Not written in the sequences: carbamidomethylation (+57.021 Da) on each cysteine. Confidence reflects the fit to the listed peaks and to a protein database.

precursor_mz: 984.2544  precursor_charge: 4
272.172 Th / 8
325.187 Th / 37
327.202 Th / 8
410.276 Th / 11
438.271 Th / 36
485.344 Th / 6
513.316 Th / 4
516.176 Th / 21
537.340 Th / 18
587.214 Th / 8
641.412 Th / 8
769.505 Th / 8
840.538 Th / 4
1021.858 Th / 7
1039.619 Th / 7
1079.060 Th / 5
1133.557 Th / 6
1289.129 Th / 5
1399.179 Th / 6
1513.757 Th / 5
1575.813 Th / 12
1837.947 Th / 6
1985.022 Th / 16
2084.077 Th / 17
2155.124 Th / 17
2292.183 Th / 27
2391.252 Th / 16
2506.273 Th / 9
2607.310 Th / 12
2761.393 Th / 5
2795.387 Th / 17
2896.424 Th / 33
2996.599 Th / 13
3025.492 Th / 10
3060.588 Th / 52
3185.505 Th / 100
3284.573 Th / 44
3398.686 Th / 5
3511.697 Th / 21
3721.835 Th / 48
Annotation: y(2) at 272.172, int PIN at 325.187, int NLV at 327.202, int IPIN at 438.271, y(4) at 513.316, b(5) at 537.340, y(5) at 641.412, y(6) at 769.505, y(7) at 840.538, y(13) at 1575.813, y(15) at 1837.947, y(16) at 1985.022, y(17) at 2084.077, y(18) at 2155.124, y(19) at 2292.183, y(20) at 2391.252, y(21) at 2506.273, y(22) at 2607.310, y(24) at 2795.387, y(25) at 2896.424, y(26) at 3025.492, y(27) at 3185.505, y(28) at 3284.573, y(30) at 3511.697, y(32) at 3721.835
Candidate: VIPINLVCETGMTDVHAVFYVYENEEAAKKQLPR [99%]
Mods: only the fixed ones; Calculated monoisotopic mass: 3932.9805 Da; Intensity explained: 77%; Bonds covered: 22 of 33; Protein: 30S ribosomal protein S24e (rps24e, A0A060HRP0); Measured neutral mass: 3932.988 Da

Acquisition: Sample organism: Nitrososphaera viennensis EN76. Conditions of this sample: strain: EN76; material: cells; treatment: copper limitation (TETA chelator); time: 13 days; extract: TRIzol protein extract. The sample was digested using trypsin. Instrument | Q Exactive Plus. These are deconvoluted peaks, so an ion of higher charge, the precursor included, can appear at its 1+ m/z.